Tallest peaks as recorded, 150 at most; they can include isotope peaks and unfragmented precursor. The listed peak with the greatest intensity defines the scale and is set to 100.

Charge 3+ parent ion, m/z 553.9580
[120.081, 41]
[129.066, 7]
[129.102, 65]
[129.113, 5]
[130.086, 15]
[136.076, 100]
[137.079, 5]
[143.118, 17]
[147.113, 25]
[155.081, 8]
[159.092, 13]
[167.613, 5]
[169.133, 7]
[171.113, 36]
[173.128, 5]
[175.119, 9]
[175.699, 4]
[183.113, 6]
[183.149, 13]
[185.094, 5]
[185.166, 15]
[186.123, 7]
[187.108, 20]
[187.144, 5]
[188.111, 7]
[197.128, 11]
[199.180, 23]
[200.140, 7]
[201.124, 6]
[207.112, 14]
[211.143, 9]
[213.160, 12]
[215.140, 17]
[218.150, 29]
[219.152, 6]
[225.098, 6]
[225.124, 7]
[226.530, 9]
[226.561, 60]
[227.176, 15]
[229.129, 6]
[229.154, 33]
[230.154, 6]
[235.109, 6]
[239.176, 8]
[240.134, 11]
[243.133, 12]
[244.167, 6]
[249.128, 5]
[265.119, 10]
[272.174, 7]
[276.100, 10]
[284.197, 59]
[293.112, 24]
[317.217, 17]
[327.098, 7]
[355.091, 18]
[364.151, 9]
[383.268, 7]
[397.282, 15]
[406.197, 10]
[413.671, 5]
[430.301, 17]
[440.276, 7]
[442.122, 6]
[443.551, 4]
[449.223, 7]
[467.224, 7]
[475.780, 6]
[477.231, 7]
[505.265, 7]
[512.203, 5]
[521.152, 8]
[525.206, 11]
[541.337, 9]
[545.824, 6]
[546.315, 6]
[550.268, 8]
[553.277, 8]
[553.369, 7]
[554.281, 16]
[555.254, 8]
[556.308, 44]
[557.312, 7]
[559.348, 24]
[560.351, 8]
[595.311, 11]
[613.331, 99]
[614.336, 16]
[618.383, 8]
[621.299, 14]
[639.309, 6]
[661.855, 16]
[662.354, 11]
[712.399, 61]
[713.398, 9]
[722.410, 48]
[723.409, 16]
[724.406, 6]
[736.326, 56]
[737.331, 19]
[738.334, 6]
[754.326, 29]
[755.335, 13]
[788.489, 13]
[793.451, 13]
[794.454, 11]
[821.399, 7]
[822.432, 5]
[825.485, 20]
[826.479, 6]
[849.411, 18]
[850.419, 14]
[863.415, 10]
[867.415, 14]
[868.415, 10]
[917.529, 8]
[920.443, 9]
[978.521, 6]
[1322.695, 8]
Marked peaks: 147.113 = y1, 218.150 = y2, 317.217 = y3, 430.301 = y4, 559.348 = y5, 722.410 = y6, 793.451 = y7, 243.133 = b2, 467.224 = b4, 639.309 = b6, 754.326 = b7, 867.415 = b8, 129.102 = y1-H2O, 130.086 = y1-NH3, 200.140 = y2-H2O, 201.124 = y2-NH3, 541.337 = y5-H2O, 225.124 = b2-H2O, 550.268 = b5-H2O, 621.299 = b6-H2O, 736.326 = b7-H2O, 849.411 = b8-H2O, 920.443 = b9-H2O, 215.140 = a2, 284.197 = IVA internal, 364.151 = AYE internal, 406.197 = YEI internal, 477.231 = LAYE internal, 505.265 = YEIV internal, 136.076 = immonium Y, 137.079 = immonium Y M+1, 219.152 = y2 M+1, 560.351 = y5 M+1, 723.409 = y6 M+1, 724.406 = y6 M+2, 737.331 = b7-H2O M+1, 738.334 = b7-H2O M+2, 755.335 = b7 M+1, 794.454 = y7 M+1, 850.419 = b8-H2O M+1, 868.415 = b8 M+1
Sequence: EISHTADLAYEIVAK, confident, 99%
Theoretical neutral mass: 1658.8516 Da | Precursor mass error: +0.4 ppm | Explained intensity: 43% | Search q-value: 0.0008 | Source protein: Archease domain-containing protein (CBS1_02465, A0ABX5QQL6) | Taxon: Fervidobacterium changbaicum | Measured neutral mass: 1658.852 Da

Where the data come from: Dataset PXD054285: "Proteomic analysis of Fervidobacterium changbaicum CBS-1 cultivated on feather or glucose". Material from Fervidobacterium changbaicum was analysed. The sample: strain: CBS-1; genome: CP026721. Digestion was done with trypsin. The spectra were recorded on Orbitrap Exploris 480.